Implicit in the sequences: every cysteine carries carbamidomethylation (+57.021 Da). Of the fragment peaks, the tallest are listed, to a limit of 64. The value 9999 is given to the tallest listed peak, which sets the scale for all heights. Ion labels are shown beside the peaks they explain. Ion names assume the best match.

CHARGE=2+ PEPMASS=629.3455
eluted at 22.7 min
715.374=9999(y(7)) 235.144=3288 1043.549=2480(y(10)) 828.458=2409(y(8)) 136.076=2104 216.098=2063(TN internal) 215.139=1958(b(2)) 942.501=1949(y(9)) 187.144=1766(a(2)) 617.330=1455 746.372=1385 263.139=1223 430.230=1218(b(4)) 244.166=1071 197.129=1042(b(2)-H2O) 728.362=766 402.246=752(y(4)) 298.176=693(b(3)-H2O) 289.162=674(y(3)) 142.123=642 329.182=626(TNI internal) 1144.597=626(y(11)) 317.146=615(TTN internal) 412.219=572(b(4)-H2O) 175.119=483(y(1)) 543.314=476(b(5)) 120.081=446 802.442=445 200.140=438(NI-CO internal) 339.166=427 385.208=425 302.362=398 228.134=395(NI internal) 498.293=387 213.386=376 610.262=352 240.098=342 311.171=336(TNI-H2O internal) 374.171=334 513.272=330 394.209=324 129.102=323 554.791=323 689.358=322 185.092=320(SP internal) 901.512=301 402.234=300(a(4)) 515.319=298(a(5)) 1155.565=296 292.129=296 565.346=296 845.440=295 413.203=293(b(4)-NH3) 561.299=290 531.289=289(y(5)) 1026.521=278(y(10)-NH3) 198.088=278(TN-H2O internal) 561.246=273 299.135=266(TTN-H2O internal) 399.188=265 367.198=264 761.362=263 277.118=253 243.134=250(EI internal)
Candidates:
1) ITTNISPEIGGR	0.99
Modifications: none
Elemental formula: C53H92N16O19
Monoisotopic mass: 1256.6725 Da
Precursor neutral mass: 1256.676 Da
Cleavage: one end was not made by the enzyme

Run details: Organism(s): Legionella pneumophila. Digestion protease: trypsin. The mass spectrometer used was Q Exactive, with HCD as the fragmentation method.